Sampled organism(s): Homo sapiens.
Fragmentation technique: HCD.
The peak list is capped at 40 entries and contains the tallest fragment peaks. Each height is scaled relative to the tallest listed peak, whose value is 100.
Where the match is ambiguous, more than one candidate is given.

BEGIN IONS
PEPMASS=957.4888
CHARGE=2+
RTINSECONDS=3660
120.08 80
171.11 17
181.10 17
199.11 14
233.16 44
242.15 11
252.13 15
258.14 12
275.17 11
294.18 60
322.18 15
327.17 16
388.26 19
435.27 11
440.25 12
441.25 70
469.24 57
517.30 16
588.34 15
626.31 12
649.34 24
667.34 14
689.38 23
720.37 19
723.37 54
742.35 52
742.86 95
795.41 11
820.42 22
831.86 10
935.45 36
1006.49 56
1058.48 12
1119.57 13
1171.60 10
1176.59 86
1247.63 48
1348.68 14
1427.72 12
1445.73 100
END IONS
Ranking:
- [-17.0265]-QPLFPTAGLADMTAELQK, confident, 99%
Error: +1.4 ppm | Species: Homo sapiens | Order not fixed by the main ion series: Q1-L3, Q17-K18
Fragment matches: 275.17 (y2+) | 388.26 (y3+) | 517.30 (y4+) | 588.34 (y5+) | 689.38 (y6+) | 820.42 (y7+) | 935.45 (y8+) | 1006.49 (y9+) | 1119.57 (y10+) | 1176.59 (y11+) | 1247.63 (y12+) | 1348.68 (y13+) | 1445.73 (y14+) | 723.37 (y14++) | 322.18 (b3+) | 469.24 (b4+) | 667.34 (b6+) | 258.14 (y2-NH3+) | 1427.72 (y14-H2O+) | 649.34 (b6-H2O+) | 720.37 (b7-H2O+) | 181.10 (a2+) | 294.18 (a3+) | 441.25 (a4+) | 171.11 (internal GL) | 199.11 (internal PT) | 242.15 (internal LQ) | 327.17 (internal PTAG) | 440.25 (internal PTAGL) | 120.08 (immonium F)